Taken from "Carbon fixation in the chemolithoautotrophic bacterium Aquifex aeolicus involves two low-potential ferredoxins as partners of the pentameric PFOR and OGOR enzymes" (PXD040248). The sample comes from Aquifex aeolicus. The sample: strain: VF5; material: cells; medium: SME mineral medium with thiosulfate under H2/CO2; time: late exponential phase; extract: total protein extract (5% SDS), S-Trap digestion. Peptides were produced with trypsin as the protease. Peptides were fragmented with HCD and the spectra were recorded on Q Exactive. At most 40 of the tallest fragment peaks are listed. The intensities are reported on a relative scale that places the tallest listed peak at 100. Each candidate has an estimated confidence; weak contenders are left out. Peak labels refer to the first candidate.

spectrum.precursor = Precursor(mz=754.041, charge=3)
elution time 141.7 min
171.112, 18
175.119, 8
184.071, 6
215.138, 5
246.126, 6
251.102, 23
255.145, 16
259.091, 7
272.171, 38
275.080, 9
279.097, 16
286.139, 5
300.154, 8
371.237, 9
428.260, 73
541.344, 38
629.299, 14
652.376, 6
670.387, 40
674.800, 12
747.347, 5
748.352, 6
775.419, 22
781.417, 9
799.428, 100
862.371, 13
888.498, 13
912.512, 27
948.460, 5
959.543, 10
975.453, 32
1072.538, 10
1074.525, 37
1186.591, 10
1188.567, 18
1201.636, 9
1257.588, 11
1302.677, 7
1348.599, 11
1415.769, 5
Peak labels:
* 171.112 = b2
* 175.119 = y1
* 255.145 = y2-NH3
* 259.091 = internal EE
* 272.171 = y2
* 275.080 = internal NC(cam)
* 300.154 = b3
* 371.237 = y3
* 428.260 = y4
* 541.344 = y5
* 652.376 = y6-H2O
* 670.387 = y6
* 674.800 = b11²⁺
* 747.347 = b6
* 781.417 = y7-H2O
* 799.428 = y7
* 862.371 = b7
* 912.512 = y8
* 975.453 = b8
* 1072.538 = y9
* 1074.525 = b9
* 1186.591 = y10
* 1188.567 = b10
* 1348.599 = b11
Top hit: VAEFYHDLVNC(cam)IEELGVPR
Reliability: very high
Mods: carbamidomethylation on C11 | Intensity explained: 77% | Bond coverage: 15 of 18 | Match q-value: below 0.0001 | Organism: Aquifex aeolicus
Apparently also in the isolation window: DYLGDIAVLTGGQAITEDLGIK (3+, m/z 754.73): b2 279.097, b7 748.352, y7 775.419, y8 888.498, y9 959.543, y12 1201.636, y14 1415.769